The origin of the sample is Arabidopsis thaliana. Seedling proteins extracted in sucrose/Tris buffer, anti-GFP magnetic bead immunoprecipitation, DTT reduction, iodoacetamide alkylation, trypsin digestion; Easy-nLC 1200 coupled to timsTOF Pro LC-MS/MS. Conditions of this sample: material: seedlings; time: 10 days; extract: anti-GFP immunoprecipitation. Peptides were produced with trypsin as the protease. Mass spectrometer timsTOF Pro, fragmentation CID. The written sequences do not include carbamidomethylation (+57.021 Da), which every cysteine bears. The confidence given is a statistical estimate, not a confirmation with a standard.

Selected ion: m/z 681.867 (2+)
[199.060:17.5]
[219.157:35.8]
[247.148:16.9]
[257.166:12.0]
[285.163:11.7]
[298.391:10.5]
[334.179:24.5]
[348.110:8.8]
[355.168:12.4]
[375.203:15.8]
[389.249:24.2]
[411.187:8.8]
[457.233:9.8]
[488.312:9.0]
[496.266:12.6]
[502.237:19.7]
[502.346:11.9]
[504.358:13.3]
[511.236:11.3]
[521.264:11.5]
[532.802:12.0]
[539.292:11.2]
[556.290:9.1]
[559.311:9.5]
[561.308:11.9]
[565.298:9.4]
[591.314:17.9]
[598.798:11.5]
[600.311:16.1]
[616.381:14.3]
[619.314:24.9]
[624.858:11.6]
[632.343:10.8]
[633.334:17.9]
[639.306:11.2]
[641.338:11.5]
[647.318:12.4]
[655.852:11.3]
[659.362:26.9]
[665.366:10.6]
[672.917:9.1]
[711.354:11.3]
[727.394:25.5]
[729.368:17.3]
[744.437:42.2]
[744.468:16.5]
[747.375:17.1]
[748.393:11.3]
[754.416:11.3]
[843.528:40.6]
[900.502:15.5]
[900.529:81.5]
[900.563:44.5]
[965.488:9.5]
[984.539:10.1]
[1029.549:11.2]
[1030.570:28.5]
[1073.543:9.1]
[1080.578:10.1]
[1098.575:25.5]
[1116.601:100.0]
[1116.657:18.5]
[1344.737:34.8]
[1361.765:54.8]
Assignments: b2 = 247.148, b3 = 334.179, y3 = 389.249, b5-H2O = 502.237, y5 = 616.381, b6 = 619.314, y11^2 = 632.343, y6-NH3 = 727.394, b7-H2O = 729.368, y6 = 744.437, b7 = 747.375, y8 = 900.502, y9 = 1029.549, y10-H2O = 1098.575, y10 = 1116.601
Peptide: VFSEGVQNLIEK
Estimated confidence: 99%
Other candidates: none
PTMs: none
Theoretical neutral mass: 1361.7191 Da
Bonds covered: 7 of 11
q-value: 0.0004
Precursor neutral mass: 1361.719 Da
Residues the ladder does not order: G5-V6, N8-L9, I10-K12